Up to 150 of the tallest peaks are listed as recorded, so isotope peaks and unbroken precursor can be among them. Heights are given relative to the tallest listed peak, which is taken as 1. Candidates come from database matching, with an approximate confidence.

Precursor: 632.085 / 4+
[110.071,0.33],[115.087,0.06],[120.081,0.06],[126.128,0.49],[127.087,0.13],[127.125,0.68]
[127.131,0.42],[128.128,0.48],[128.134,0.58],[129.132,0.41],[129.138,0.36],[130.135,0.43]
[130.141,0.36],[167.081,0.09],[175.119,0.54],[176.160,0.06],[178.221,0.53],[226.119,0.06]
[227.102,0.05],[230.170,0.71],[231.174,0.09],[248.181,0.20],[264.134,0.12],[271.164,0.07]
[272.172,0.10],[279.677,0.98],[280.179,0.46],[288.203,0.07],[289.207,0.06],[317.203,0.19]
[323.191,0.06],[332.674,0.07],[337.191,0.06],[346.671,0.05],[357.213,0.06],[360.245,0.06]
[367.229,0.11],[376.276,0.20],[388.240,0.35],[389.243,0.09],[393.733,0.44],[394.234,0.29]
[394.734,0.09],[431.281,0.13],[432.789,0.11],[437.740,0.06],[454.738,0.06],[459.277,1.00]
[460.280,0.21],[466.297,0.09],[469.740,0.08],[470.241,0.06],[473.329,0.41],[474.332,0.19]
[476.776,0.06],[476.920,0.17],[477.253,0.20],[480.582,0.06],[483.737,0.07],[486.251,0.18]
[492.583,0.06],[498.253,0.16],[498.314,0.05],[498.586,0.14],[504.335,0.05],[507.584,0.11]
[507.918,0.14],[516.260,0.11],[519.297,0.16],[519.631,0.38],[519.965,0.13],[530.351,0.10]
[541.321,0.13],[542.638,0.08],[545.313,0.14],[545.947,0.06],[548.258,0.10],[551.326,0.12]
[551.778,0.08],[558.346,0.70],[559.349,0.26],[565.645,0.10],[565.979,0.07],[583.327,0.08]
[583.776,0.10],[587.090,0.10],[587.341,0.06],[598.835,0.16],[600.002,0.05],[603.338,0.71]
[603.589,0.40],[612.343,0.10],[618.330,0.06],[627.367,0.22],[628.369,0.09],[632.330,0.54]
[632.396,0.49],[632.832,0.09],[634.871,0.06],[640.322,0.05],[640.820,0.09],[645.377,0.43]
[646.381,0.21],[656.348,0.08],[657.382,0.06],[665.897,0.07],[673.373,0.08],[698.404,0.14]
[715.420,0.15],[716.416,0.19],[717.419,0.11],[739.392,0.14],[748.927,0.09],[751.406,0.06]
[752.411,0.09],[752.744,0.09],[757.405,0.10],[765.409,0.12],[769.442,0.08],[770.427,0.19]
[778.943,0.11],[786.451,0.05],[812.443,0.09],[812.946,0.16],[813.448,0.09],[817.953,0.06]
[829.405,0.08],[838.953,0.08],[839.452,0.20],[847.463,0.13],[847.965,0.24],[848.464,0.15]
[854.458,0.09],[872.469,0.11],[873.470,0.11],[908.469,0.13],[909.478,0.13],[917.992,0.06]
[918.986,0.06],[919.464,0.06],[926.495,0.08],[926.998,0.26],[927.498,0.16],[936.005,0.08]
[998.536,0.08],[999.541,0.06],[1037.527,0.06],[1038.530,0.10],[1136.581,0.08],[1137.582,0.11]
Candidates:
1. [TMT6plex]-SAAVSAS[Phospho]SPEAK[TMT6plex]DLN[Deamidated]GGLRR, probability 0.90
Modifications: a TMT 6/10/11-plex tag on the N-terminus, phosphorylation on S7, a TMT 6/10/11-plex tag on K12 and deamidation on N15
Elemental formula: C97[13C]8H180N29[15N]2O38P
Theoretical neutral mass: 2524.3052 Da
Protein: DNA mismatch repair protein Msh6 (Msh6, P54276)
Residues: 56-75
Neutral mass: 2524.311 Da
Fragment ions:
459.28 → b3
279.68 → y5 2+
230.17 → tag ion
558.35 → b4
127.13 → tag reporter
128.13 → tag reporter
175.12 → y1
126.13 → tag reporter
128.13 → tag reporter
280.18 → y5 2+ isotope
393.73 → y7 2+
645.38 → b5
130.14 → tag reporter
127.13 → tag reporter
129.13 → tag reporter
130.14 → tag reporter
129.14 → tag reporter
388.24 → b2
394.23 → y7 2+ isotope
559.35 → b4 isotope
627.37 → b5-H2O
460.28 → b3 isotope
646.38 → b5 isotope
770.43 → PEAK[TMT6plex]D internal
716.42 → b6
317.20 → b1
519.30 → y12 3+
812.95 → y13-H2O 2+
698.40 → b6-H2O
431.28 → a3
541.32 → y5-NH3
873.47 → b8-H3PO4 isotope
872.47 → b8-H3PO4
717.42 → b6 isotope
530.35 → a4
813.45 → y13-H2O 2+ isotope
628.37 → b5-H2O isotope
394.73 → y7 2+ 2nd isotope
231.17 → tag ion isotope
389.24 → b2 isotope
656.35 → y6-NH3
673.37 → y6
271.16 → y5-NH3 2+
360.25 → a2
337.19 → y6 2+
786.45 → y7

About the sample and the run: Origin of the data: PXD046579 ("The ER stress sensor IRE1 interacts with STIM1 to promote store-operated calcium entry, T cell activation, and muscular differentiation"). Taxon: Mus musculus. The sample: strain: mouse embryonic fibroblasts; material: cells; medium: 25 mM glucose medium; extract: Fe-NTA phosphopeptide enrichment; mixed genotypes: IRE1 knockout and IRE1 knockout with IRE1-HA re-expression. Protease used: trypsin. These are HCD spectra acquired on Orbitrap Fusion Lumos.